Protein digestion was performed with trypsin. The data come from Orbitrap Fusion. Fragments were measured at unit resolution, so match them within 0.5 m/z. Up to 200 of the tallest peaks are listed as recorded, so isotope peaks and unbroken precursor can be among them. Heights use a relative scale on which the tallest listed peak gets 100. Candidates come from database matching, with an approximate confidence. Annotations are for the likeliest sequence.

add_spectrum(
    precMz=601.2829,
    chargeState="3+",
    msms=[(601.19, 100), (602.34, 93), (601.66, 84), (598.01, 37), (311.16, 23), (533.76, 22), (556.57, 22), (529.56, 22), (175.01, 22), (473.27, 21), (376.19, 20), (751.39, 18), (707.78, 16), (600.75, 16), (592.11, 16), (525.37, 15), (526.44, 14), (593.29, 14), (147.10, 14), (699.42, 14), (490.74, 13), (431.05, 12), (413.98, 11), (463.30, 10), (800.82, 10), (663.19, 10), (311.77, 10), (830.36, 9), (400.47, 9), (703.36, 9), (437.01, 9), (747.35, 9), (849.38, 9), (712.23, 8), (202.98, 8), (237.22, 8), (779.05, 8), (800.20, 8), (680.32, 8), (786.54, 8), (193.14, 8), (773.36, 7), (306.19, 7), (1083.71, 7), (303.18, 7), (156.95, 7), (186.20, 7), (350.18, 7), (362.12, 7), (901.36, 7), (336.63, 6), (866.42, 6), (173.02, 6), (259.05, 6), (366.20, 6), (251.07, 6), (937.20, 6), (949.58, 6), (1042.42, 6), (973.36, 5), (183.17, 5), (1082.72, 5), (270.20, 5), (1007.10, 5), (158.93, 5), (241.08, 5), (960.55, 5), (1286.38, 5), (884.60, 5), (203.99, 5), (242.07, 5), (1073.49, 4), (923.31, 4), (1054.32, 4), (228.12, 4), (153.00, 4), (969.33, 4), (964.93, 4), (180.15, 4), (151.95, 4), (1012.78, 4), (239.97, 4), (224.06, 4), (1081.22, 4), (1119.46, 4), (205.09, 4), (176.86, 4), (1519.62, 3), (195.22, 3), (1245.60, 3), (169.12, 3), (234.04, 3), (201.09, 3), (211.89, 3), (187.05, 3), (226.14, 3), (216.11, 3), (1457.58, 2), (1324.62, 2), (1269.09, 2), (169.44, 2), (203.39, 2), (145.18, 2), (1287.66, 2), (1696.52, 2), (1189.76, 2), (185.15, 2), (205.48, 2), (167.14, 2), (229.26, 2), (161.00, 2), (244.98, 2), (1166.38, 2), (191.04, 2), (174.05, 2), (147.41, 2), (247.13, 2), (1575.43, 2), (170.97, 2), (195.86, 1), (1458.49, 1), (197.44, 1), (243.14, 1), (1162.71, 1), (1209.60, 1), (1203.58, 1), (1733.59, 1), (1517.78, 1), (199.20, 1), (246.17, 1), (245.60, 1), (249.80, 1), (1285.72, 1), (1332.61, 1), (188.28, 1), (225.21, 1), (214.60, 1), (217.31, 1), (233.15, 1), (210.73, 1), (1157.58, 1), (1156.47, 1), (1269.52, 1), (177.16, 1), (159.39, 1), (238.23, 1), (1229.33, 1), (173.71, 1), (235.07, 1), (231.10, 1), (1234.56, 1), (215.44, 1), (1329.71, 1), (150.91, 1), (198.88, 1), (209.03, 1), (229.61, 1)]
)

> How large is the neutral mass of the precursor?
1800.827 Da, i.e. (m/z − 1.00728) × 3.

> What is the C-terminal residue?
K = lysine.

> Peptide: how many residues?
17 residues long.

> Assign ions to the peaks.
175.01 -> a2, 473.27 -> y4, 376.19 -> y6++, 751.39 -> y6, 707.78 -> y13++, 147.10 -> y1, 490.74 -> y9++, 800.82 -> y15++, 849.38 -> y7-NH3, 202.98 -> b2, 237.22 -> y4++, 303.18 -> y2, 866.42 -> y7, 923.31 -> y8, 185.15 -> b2-H2O

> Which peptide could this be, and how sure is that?
TTGKGFDDGGDYDGIRK [99%]